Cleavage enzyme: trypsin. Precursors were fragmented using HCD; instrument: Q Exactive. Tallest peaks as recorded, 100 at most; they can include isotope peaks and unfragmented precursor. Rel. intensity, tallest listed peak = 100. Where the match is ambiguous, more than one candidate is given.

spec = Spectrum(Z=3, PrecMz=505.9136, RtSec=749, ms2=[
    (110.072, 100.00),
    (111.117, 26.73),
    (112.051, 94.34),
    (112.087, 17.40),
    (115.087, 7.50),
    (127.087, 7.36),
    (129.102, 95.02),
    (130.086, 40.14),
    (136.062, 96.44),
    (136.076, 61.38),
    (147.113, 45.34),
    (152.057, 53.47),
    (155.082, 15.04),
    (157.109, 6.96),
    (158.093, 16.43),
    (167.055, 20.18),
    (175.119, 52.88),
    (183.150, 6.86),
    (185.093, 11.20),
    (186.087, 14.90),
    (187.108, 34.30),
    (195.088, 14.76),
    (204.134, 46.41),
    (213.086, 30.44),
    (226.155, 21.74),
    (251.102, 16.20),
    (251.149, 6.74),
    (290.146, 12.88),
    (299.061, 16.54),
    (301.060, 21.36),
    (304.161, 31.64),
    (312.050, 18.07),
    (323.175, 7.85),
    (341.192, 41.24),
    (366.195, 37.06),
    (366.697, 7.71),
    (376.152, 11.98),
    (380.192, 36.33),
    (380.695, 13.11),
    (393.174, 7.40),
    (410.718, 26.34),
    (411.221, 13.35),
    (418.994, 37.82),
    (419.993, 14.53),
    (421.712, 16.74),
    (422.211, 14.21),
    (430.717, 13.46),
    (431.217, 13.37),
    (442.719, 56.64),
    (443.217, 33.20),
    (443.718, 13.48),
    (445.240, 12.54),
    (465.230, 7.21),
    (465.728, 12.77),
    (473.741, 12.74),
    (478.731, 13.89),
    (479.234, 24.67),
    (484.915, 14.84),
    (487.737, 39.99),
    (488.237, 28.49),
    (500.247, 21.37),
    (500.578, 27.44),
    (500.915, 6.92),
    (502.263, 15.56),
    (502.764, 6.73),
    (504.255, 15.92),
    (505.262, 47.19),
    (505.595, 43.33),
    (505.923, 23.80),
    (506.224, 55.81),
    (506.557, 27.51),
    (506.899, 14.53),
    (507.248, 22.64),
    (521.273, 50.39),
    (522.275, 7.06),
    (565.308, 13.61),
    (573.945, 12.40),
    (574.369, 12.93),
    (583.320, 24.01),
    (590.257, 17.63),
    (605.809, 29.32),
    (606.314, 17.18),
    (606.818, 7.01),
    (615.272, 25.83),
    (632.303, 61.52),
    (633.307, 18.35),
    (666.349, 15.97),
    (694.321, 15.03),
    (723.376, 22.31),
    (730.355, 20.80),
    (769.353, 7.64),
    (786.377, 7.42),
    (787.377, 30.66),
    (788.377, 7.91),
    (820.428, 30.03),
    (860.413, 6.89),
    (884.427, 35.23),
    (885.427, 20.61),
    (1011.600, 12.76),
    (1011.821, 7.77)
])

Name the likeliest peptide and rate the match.
KPDYQPGM(ox)ELHGK, probability 0.99

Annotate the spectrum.
110.072 (immonium H), 129.102 (y1-H2O), 632.303 (b5), 136.076 (immonium Y), 442.719 (y8^2+), 204.134 (y2), 147.113 (y1), 341.192 (y3), 130.086 (y1-NH3), 380.192 (int. ELH), 884.427 (y8), 187.108 (y2-NH3), 443.217 (y8^2+ iso1), 787.377 (y7), 820.428 (y8-CH4SO), 410.718 (y8-CH4SO^2+), 615.272 (b5-NH3), 583.320 (y5), 723.376 (y7-CH4SO), 226.155 (b2), 730.355 (y6), 885.427 (y8 iso1), 633.307 (b5 iso1), 694.321 (y12^2+), 565.308 (y5-H2O), 443.718 (y8^2+ iso2), 411.221 (y8-CH4SO^2+ iso1), 376.152 (int. PDY), 788.377 (y7 iso1), 323.175 (b3-H2O), 769.353 (b7-NH3), 786.377 (b7)

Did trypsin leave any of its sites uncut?
No, none.

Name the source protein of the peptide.
Electron transfer flavoprotein-ubiquinone oxidoreductase (fzeA, A0A0H3C7Z9), residues 172 to 184.